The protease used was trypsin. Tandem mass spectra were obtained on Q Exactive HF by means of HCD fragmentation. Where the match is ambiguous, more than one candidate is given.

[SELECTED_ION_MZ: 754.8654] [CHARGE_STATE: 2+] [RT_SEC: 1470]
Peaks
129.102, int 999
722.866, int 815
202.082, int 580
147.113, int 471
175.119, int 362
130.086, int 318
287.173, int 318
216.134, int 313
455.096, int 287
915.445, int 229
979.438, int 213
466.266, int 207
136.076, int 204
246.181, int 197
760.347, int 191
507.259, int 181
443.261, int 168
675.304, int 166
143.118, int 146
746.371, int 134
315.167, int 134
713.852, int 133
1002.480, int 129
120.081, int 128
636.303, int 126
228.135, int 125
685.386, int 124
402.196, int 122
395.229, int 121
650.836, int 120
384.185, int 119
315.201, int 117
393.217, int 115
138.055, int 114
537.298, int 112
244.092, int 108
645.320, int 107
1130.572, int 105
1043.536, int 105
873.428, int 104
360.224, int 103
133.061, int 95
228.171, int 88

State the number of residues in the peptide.
Peptide length = 14 residues.

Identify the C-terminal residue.
K, that is, lysine.

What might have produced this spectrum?
1. SGGLSKDDIENM[Oxidation]VK: 99%

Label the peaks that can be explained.
147.113: y1 | 246.181: y2 | 393.217: y3 | 507.259: y4 | 636.303: y5 | 979.438: y8 | 202.082: b3 | 315.167: b4 | 402.196: b5 | 645.320: b7 | 760.347: b8 | 873.428: b9 | 1002.480: b10 | 129.102: y1-H2O | 130.086: y1-NH3 | 228.171: y2-H2O | 443.261: y4-CH4SO | 685.386: y6-CH4SO | 915.445: y8-CH4SO | 1043.536: y9-CH4SO | 1130.572: y10-CH4SO | 384.185: b5-H2O | 287.173: a4 | 722.866: p-CH4SO++ | 228.135: internal GGL

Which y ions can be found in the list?
y1, y2, y3, y4, y5 and y8.

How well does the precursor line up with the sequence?
Calc. m/z 754.8667, error -1.7 ppm.

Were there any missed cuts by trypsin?
Missed after K6; count 1.